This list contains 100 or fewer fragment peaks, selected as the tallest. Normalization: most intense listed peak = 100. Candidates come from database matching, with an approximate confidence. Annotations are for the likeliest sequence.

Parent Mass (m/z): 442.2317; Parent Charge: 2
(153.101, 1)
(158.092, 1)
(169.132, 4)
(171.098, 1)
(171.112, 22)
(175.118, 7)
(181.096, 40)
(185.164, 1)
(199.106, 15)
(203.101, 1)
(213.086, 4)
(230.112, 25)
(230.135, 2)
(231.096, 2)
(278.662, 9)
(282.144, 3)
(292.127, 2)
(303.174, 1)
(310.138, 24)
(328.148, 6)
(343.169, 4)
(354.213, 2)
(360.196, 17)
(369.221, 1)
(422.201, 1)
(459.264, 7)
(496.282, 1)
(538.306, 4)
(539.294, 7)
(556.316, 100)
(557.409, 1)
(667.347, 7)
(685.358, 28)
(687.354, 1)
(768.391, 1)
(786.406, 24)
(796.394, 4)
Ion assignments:
ion	m/z
y1	175.118
y3	303.174
y4	360.196
y5	459.264
y5++	230.135
y6	556.316
y6++	278.662
y7	685.358
y8	786.406
b2	199.106
b3	328.148
y1-NH3	158.092
y4-NH3	343.169
y6-NH3	539.294
y7-H2O	667.347
y8-H2O	768.391
b2-H2O	181.096
b3-H2O	310.138
a2	171.112
internal-TE-CO	203.101
internal-TE-H2O	213.086
internal-TE	231.096
Candidate peptides: {"PTEPVGGAR": "99%"}
Modifications: none; Formula: C37H62N12O13; Calculated monoisotopic mass: 882.4559 Da; From protein: Retrotransposon-derived protein PEG10 (PEG10, Q86TG7); Protein positions: 270-278; Organism: Homo sapiens; Observed mass: 882.449 Da; Residues the ladder does not order: G7-A8

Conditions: Sample species: Homo sapiens. Peptides were fragmented with HCD.